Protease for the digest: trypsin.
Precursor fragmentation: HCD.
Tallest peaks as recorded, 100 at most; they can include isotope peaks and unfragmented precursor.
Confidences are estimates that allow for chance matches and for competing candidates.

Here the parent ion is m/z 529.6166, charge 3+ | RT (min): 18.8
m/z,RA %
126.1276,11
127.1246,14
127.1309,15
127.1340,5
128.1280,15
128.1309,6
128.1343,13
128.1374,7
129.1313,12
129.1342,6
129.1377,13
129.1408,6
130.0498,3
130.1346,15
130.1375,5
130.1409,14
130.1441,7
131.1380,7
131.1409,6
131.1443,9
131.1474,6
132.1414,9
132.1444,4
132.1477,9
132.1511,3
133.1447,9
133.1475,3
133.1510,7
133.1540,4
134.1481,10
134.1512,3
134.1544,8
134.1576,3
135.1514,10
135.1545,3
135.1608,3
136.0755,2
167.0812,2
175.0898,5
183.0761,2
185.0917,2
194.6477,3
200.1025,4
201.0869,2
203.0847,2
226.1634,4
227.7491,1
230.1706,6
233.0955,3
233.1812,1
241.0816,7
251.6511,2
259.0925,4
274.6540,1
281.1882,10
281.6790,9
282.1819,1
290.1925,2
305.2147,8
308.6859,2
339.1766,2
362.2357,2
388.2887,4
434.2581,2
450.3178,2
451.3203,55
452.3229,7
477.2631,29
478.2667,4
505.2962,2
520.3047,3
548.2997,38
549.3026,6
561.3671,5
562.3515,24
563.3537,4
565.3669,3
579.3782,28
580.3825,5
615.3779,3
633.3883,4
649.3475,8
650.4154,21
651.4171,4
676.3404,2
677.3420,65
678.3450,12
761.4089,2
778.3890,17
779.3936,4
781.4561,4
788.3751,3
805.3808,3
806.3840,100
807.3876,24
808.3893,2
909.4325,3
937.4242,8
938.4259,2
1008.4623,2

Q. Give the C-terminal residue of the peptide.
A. Residue: lysine (K).

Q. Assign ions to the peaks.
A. 451.32 = y1 +K[TMTpro] | 226.16 = y1^2 | 579.38 = y2 +Q | 290.19 = y2^2 | 650.42 = y3 +A | 781.46 = y4 +M | 362.24 = b1 +[TMTpro]-G | 477.26 = b2 +D | 548.30 = b3 +A | 677.34 = b4 +E | 806.38 = b5 +E | 937.42 = b6 +M | 1008.46 = b7 +A | 561.37 = y2-18 | 562.35 = y2-17 | 281.68 = y2-17^2 | 633.39 = y3-17 | 788.38 = b5-18 | 520.30 = a3 | 649.35 = a4 | 778.39 = a5 | 909.43 = a6 | 175.09 = internal-MA-28 | 183.08 = internal-AE-18 | 200.10 = internal-AQ | 201.09 = internal-AE | 203.08 = internal-MA | 241.08 = internal-EE-18 | 259.09 = internal-EE | 305.21 = whole tag | 126.13 = reporter ion | 127.12 = reporter ion | 127.13 = reporter ion | 127.13 = reporter ion | 128.13 = reporter ion | 128.13 = reporter ion | 128.13 = reporter ion | 128.14 = reporter ion | 129.13 = reporter ion | 129.13 = reporter ion | 129.14 = reporter ion | 129.14 = reporter ion | 130.13 = reporter ion | 130.14 = reporter ion | 130.14 = reporter ion | 130.14 = reporter ion | 131.14 = reporter ion | 131.14 = reporter ion | 131.14 = reporter ion | 131.15 = reporter ion | 132.14 = reporter ion | 132.14 = reporter ion | 132.15 = reporter ion | 132.15 = reporter ion | 133.14 = reporter ion | 133.15 = reporter ion | 133.15 = reporter ion | 133.15 = reporter ion | 134.15 = reporter ion | 134.15 = reporter ion | 134.15 = reporter ion | 134.16 = reporter ion | 135.15 = reporter ion | 135.15 = reporter ion | 135.16 = reporter ion | 282.18 = y2-17^2 isotope | 452.32 = y1 isotope | 478.27 = b2 isotope | 549.30 = b3 isotope | 563.35 = y2-17 isotope | 580.38 = y2 isotope | 651.42 = y3 isotope | 678.35 = b4 isotope | 779.39 = a5 isotope | 807.39 = b5 isotope | 808.39 = b5 2nd isotope | 938.43 = b6 isotope

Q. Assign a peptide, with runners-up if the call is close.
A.
1) [TMTpro]-GDAEEMAQK[TMTpro] [0.99]